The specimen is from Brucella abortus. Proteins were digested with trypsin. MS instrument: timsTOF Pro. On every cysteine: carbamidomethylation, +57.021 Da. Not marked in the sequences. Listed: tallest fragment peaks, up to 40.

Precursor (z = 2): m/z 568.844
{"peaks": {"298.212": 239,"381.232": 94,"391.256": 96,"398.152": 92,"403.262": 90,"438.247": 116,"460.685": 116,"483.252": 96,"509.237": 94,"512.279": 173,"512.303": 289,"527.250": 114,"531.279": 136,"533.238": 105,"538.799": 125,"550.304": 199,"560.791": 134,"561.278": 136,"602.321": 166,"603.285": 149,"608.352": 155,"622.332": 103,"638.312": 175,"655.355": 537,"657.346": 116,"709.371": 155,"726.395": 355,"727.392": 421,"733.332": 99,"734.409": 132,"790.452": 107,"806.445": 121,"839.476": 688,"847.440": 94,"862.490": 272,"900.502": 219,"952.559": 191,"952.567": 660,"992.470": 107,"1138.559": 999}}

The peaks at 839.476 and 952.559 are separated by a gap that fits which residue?
With a residue mass of 113.084, leucine or isoleucine (L/I) matches the gap of 113.083.

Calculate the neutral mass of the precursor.
The neutral mass is 1135.673 Da, from (m/z − 1.00728) × 2.

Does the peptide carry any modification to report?
None.

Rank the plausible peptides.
{"IALIAHDQKK": "confident, 99%"}

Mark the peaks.
b3 (298.212), y3 (403.262), y9++ (512.303), y5 (655.355), y6-NH3 (709.371), y6 (726.395), b7 (734.409), y7 (839.476), b8 (862.490), y8 (952.559)

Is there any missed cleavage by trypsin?
Cleavage did not occur after K9; the total is 1.

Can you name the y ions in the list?
y3, y5, y6, y7, y8 and y9.

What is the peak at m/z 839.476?
m/z 839.476 is identified as y7, representing the last 7 residues (IAHDQKK), charge 1+.